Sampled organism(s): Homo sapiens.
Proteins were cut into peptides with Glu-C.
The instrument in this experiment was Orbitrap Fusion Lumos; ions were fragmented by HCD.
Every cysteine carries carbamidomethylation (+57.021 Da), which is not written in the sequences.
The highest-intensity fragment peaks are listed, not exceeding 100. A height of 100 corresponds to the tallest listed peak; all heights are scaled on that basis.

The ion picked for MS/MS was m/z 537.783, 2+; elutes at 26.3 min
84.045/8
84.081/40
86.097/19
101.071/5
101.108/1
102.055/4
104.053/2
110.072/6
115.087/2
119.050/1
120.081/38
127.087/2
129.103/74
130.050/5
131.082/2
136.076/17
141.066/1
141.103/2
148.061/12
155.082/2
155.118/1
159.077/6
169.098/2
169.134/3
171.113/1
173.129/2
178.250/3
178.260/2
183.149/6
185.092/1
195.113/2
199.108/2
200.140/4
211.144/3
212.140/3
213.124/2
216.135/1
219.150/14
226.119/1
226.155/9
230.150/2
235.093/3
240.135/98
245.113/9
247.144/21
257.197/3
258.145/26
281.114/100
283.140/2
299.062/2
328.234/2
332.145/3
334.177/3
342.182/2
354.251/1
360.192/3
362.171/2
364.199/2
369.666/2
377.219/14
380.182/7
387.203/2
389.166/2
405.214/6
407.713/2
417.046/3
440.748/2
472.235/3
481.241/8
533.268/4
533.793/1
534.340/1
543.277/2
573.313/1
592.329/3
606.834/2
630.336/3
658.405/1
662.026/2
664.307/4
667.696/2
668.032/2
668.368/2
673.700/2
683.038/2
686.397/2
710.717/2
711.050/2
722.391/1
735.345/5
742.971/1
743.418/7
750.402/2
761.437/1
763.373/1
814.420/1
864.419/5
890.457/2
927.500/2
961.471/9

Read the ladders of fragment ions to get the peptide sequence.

Precursor (2+) at m/z 537.783: neutral mass 1073.551 Da.

From a start of water plus a proton (19.018), the y ions read from the C-terminal end:
y1 148.061: +129.043 = E
y2 235.093: +87.032 = S
y3 332.145: +97.052 = P
y4 389.166: +57.021 = G
y ion 763.373: +374.207 = residues not identified by this step
y ion 864.419: +101.046 = T
y ion 961.471: +97.052 = P
MH+ minus the last y ion: 113.09 = L/I

The b series goes from the N-terminus, and its starting value is a proton (1.007):
b2 211.144: +210.137 = a gap (could be L/I + P, in either order)
b ion 686.397: +475.253 = residues not identified by this step
b ion 743.418: +57.021 = G
b ion 927.500: +184.082 = a gap (could be P + S, in either order)
Gap between the last b ion and the whole peptide (MH+, less water): 129.05 = E

What the steps support is LPT(374.207 Da)GPSE; they leave the rest open. Mass does not tell L from I, so L stands for either.

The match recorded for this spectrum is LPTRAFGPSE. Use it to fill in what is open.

RAF accounts for the 374.207 gap (calc. 374.207).
The peptide's calculated mass is 1073.551 Da.

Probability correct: 0.99
Ion assignments:
  148.061 y1
  235.093 y2
  332.145 y3
  389.166 y4
  763.373 y7
  864.419 y8
  961.471 y9
  481.241 y9²⁺
  211.144 b2
  686.397 b6
  743.418 b7
  927.500 b9
  130.050 y1-H2O
  472.235 y9-H2O²⁺
  183.149 a2
  658.405 a6
  84.045 Imm-E-H2O
  86.097 Imm-L/I
  102.055 Imm-E
  120.081 Imm-F